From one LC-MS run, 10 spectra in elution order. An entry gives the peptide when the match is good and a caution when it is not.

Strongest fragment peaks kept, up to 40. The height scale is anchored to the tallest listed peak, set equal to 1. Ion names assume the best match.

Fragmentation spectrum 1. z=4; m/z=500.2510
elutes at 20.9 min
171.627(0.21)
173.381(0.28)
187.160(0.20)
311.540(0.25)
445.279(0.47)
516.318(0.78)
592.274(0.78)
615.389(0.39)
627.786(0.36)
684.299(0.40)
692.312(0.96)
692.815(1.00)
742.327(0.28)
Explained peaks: y4 at 445.279 | y5 +A at 516.318 | y6 +V at 615.389 | b10^2 at 592.274 | b11^2 +A at 627.786 | b12^2 +E at 692.312 | b12^2 isotope at 692.815
Best candidate: RVTGNC[+57.0215]TQHQ[+0.9840]AEVANAIK
Conf.: speculative
Alternative assignments: RVTGNC[+57.0215]TQ[+0.9840]HQAEVANAIK (speculative); RVTGN[+0.9840]C[+57.0215]TQHQAEVANAIK (speculative)

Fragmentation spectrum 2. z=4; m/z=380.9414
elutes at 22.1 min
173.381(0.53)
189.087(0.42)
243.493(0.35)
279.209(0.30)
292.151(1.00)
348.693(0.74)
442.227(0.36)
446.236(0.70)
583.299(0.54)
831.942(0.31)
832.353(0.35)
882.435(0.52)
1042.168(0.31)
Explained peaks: y4 at 446.236 | y5 +H at 583.299 | y5^2 at 292.151 | y6^2 +L at 348.693 | a2 at 189.087
Best candidate: SEVHSVADLHDGVR
Conf.: good
Modified residues: none; Cleavages seen: 3 of 13

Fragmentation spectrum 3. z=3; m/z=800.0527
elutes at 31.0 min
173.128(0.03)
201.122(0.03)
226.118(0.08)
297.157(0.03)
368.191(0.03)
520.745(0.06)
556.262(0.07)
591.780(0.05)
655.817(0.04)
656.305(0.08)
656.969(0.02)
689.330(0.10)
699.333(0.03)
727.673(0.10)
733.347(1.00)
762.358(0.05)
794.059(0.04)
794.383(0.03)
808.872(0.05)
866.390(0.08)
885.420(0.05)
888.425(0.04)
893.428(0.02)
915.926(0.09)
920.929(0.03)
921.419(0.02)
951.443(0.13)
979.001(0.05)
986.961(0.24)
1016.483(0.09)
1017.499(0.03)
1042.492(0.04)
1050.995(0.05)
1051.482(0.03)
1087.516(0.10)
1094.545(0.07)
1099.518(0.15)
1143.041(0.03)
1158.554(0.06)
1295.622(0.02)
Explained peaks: y8 at 888.425 | y10 +GA at 1016.483 | y11 +A at 1087.516 | y12 +A at 1158.554 | y13 +H at 1295.622 | y16^2 +ASY at 808.872 | y17^2 +D at 866.390 | y18^2 +V at 915.926 | y19^2 +A at 951.443 | y20^2 +A at 986.961 | y21^2 +Q at 1050.995 | y22^2 +P at 1099.518 | y22^3 at 733.347 | y23^2 +S at 1143.041 | y23^3 at 762.358 | b2 +IS at 201.122 | y21-NH3^2 at 1042.492 | a2 at 173.128 | p-H2O^3 at 794.059 | p-NH3^3 at 794.383 | int. PQA at 297.157 | int. PQAA at 368.191
Best candidate: ISPQAAVDASYHAAGASPTSFHVN
Conf.: firm
Modified residues: none; Cleavages seen: 13 of 23

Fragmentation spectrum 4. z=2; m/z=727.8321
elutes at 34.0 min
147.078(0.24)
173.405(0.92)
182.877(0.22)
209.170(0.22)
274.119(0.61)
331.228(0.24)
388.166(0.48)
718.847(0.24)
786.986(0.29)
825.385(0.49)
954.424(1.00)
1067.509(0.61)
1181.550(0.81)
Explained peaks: y6 at 825.385 | y7 +E at 954.424 | y8 +L at 1067.509 | y9 +N at 1181.550 | b2 +SW at 274.119 | b3 +N at 388.166
Best candidate: SWNLEC[+47.9847]ELREK
Conf.: speculative

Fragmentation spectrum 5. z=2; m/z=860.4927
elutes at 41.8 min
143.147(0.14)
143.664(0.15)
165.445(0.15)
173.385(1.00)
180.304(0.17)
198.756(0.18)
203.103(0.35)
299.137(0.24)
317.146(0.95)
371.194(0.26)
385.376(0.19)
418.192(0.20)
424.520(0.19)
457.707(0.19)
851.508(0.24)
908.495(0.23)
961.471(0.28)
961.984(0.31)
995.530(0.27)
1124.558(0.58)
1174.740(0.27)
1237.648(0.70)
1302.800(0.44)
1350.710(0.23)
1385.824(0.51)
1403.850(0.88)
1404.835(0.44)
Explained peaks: y4 at 317.146 | y5 +T at 418.192 | b7 at 851.508 | b10 +PIL at 1174.740 | b11 +Q at 1302.800 | b12 +T at 1403.850 | y4-H2O at 299.137 | b12-H2O at 1385.824
Best candidate: FLLLLNHPILQTPGSG
Conf.: good
Modified residues: none; Cleavages seen: 4 of 15

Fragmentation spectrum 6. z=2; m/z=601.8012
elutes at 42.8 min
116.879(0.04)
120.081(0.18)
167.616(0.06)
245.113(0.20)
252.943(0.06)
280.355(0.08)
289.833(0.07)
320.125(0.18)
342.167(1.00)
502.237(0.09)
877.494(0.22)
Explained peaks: y2 +PE at 245.113 | y3 +P at 342.167 | b3 +DGF at 320.125 | b5-H2O at 502.237 | F immonium at 120.081
Best candidate: DGFISIEVPPE
Conf.: fair

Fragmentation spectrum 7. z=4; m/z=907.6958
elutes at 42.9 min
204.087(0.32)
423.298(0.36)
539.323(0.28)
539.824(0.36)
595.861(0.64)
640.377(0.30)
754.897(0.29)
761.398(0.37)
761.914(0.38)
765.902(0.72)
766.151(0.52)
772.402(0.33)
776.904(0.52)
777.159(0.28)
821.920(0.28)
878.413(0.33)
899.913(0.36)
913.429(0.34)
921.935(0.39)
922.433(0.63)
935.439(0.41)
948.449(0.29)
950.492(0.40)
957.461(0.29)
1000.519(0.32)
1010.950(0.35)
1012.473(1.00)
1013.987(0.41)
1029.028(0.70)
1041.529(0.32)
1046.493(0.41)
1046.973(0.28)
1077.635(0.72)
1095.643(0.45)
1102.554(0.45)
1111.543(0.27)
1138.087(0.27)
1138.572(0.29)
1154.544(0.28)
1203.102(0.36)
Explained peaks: y19^2 at 1000.519 | y20^2 +G at 1029.028 | y21^2 +F at 1102.554 | y22^2 +A at 1138.087
Best candidate: LYGGSAGSITASSAEAFGTGEVLAQAVQATHSFNQAK via the M+1 peak
Conf.: tentative
Alternative assignments: LYGGSAGSITASSAEAFGTGEVLAQAVQATHSFN[+0.9840]QAK (speculative)

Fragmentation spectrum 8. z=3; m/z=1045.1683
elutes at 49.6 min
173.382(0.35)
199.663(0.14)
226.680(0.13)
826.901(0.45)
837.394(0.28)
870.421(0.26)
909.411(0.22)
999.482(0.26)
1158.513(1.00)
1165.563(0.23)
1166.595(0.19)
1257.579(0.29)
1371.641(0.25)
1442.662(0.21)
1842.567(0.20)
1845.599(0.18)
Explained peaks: y10 at 1158.513 | y11 +V at 1257.579 | y12 +N at 1371.641 | y13 +A at 1442.662 | y15^2 +PL at 826.901 | y16^2 +S at 870.421 | b7 at 837.394 | b10 +SQL at 1165.563
Best candidate: MDSYQLVSQLVESPLANVC[+57.0215]DTNYTSVAK via the M+1 peak
Conf.: good
Modified residues: carbamidomethylation on C19; Cleavages seen: 8 of 27

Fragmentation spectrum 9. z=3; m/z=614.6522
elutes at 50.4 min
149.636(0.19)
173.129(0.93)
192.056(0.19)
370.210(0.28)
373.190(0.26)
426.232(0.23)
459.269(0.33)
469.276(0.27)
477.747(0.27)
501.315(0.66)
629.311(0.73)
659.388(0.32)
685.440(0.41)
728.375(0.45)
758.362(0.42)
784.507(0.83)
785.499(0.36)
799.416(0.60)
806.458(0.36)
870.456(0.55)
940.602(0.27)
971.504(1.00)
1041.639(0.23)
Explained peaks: y3 +LTH at 370.210 | y4 +V at 469.276 | y5 +C[+57.0215] at 629.311 | y6 +V at 728.375 | y7 +A at 799.416 | y8 +A at 870.456 | y9 +T at 971.504 | b8 at 758.362 | a2 at 173.129 | int. C[+57.0215]VL at 373.190
Best candidate: SIGGTVNEITAAVC[+57.0215]VLTH
Conf.: good
Modified residues: carbamidomethylation on C14; Cleavages seen: 8 of 17

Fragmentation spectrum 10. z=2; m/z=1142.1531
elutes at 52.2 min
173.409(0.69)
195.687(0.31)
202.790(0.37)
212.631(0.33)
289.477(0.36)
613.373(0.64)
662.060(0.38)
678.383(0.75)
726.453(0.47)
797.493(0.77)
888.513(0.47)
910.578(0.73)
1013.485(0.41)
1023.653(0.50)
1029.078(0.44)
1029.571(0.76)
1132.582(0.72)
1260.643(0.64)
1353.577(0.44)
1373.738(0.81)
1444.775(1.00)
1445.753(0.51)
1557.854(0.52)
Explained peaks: y6 at 678.383 | y8 +PL at 888.513 | y10 +DQ[+0.9840] at 1132.582 | y11 +Q at 1260.643 | y12 +L at 1373.738 | y13 +A at 1444.775 | y14 +L at 1557.854 | y19^2 at 1029.078 | b7 at 726.453 | b9 +LA at 910.578 | b10 +L at 1023.653 | int. PLFAAL at 613.373 | y19^2 isotope at 1029.571
Best candidate: LIPLFAALALQDQ[+0.9840]PLPLYASK
Conf.: good
Modified residues: deamidation on Q13; Cleavages seen: 8 of 20

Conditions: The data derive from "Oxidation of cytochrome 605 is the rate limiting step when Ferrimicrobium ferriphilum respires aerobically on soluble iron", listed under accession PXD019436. Source organism: Ferrimicrobium acidiphilum DSM 19497. Conditions of this sample: strain: DSM 19497; material: cells. The protease used was trypsin. The spectra come from Orbitrap Fusion, and fragmentation was by HCD.